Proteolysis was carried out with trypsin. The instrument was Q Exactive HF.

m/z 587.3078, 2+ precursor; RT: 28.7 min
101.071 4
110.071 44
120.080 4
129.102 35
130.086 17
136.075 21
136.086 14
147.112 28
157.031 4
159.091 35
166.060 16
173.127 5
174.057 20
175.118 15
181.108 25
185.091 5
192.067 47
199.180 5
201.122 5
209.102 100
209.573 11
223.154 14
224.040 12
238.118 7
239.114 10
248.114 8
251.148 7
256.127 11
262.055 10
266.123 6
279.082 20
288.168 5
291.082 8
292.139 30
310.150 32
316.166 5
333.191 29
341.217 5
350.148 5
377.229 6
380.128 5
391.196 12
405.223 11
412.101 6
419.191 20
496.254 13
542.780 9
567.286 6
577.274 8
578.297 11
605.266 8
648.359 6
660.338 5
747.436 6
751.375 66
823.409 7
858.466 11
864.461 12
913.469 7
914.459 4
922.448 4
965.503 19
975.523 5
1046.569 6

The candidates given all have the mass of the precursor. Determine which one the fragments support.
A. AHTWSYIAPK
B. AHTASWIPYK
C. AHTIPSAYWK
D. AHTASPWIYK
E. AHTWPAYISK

C. b and y ions matched in the spectrum: 6 for A, 5 for B, 9 for C, 5 for D and 5 for E.

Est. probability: 99%
Annotation:
mz,ion
147.112,y1
333.191,y2
496.254,y3
567.286,y4
751.375,y6
864.461,y7
965.503,y8
209.102,b2
310.150,b3
129.102,y1-H2O
130.086,y1-NH3
316.166,y2-NH3
542.780,y9-H2O^2
292.139,b3-H2O
405.223,b4-H2O
660.338,b7-H2O
823.409,b8-H2O
181.108,a2
578.297,parent-H2O^2
185.091,int PS
238.118,int PSA-H2O
239.114,int HT
256.127,int PSA
350.148,int YW
419.191,int PSAY
605.266,int PSAYW
110.071,Imm-H
136.075,Imm-Y
159.091,Imm-W